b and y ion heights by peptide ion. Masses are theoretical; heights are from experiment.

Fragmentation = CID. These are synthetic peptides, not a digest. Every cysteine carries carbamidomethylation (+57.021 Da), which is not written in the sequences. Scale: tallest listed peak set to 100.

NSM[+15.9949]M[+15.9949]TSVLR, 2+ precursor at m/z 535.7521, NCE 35
pic 175.119 intensité 20.0 y1
pic 202.082 intensité 8.0 b2
pic 288.203 intensité 48.0 y2
pic 349.118 intensité 17.0 b3
pic 387.271 intensité 22.0 y3
pic 435.215 intensité 69.0 y7²⁺
pic 474.303 intensité 70.0 y4
pic 478.731 intensité 100.0 y8²⁺
pic 496.153 intensité 20.0 b4
pic 575.351 intensité 38.0 y5
pic 597.201 intensité 7.0 b5
pic 684.233 intensité 5.0 b6
pic 722.387 intensité 68.0 y6
pic 783.301 intensité 8.0 b7
pic 869.422 intensité 31.0 y7
pic 896.385 intensité 14.0 b8

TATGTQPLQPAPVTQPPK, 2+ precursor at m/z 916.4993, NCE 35
pic 341.218 intensité 16.0 y3
pic 560.267 intensité 8.0 b6
pic 570.325 intensité 3.0 y5
pic 636.869 intensité 3.0 y12²⁺
pic 700.898 intensité 5.0 y13²⁺
pic 766.446 intensité 13.0 y7
pic 770.404 intensité 5.0 b8
pic 779.933 intensité 3.0 y15²⁺
pic 830.457 intensité 17.0 y16²⁺
pic 837.483 intensité 2.0 y8
pic 898.463 intensité 36.0 b9
pic 934.536 intensité 100.0 y9
pic 1062.594 intensité 13.0 y10
pic 1066.553 intensité 5.0 b11
pic 1175.678 intensité 3.0 y11
pic 1262.674 intensité 3.0 b13
pic 1272.731 intensité 93.0 y12
pic 1363.722 intensité 2.0 b14
pic 1400.790 intensité 3.0 y13
pic 1491.780 intensité 17.0 b15

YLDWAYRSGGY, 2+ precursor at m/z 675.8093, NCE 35
pic 239.103 intensité 8.0 y2
pic 277.155 intensité 21.0 b2
pic 296.124 intensité 2.0 y3
pic 383.156 intensité 15.0 y4
pic 392.182 intensité 32.0 b3
pic 528.251 intensité 2.0 b8²⁺
pic 537.736 intensité 5.0 y9²⁺
pic 539.257 intensité 49.0 y5
pic 556.762 intensité 2.0 b9²⁺
pic 578.261 intensité 20.0 b4
pic 585.272 intensité 29.0 b10²⁺
pic 594.278 intensité 3.0 y10²⁺
pic 649.298 intensité 42.0 b5
pic 702.321 intensité 100.0 y6
pic 773.358 intensité 81.0 y7
pic 812.361 intensité 21.0 b6
pic 959.437 intensité 42.0 y8
pic 968.462 intensité 41.0 b7
pic 1055.495 intensité 10.0 b8
pic 1074.464 intensité 94.0 y9
pic 1112.516 intensité 10.0 b9
pic 1169.537 intensité 10.0 b10
pic 1187.548 intensité 3.0 y10

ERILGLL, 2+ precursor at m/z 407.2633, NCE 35
pic 132.102 intensité 53.0 y1
pic 245.186 intensité 8.0 y2
pic 286.151 intensité 4.0 b2
pic 302.207 intensité 19.0 y3
pic 341.716 intensité 21.0 b6²⁺
pic 399.235 intensité 49.0 b3
pic 415.292 intensité 6.0 y4
pic 512.319 intensité 28.0 b4
pic 528.376 intensité 5.0 y5
pic 569.341 intensité 8.0 b5
pic 682.425 intensité 100.0 b6

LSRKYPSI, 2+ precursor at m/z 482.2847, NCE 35
pic 201.123 intensité 2.3 b2
pic 219.134 intensité 6.8 y2
pic 316.187 intensité 25.0 y3
pic 357.224 intensité 4.5 b3
pic 373.221 intensité 15.9 b6²⁺
pic 382.227 intensité 11.4 y6²⁺
pic 416.737 intensité 56.8 b7²⁺
pic 425.743 intensité 100.0 y7²⁺
pic 648.383 intensité 27.3 b5
pic 745.436 intensité 4.5 b6
pic 832.468 intensité 9.1 b7
pic 850.478 intensité 4.5 y7

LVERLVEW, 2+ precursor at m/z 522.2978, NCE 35
pic 205.097 intensité 63.6 y1
pic 213.160 intensité 8.0 b2
pic 334.140 intensité 15.9 y2
pic 342.202 intensité 3.4 b3
pic 355.732 intensité 100.0 b6²⁺
pic 420.253 intensité 10.2 b7²⁺
pic 433.208 intensité 4.5 y3
pic 465.756 intensité 2.3 y7²⁺
pic 498.303 intensité 4.5 b4
pic 546.292 intensité 1.1 y4
pic 611.388 intensité 11.4 b5
pic 702.393 intensité 3.4 y5
pic 710.456 intensité 79.5 b6
pic 831.436 intensité 33.0 y6
pic 839.499 intensité 75.0 b7
pic 930.504 intensité 1.1 y7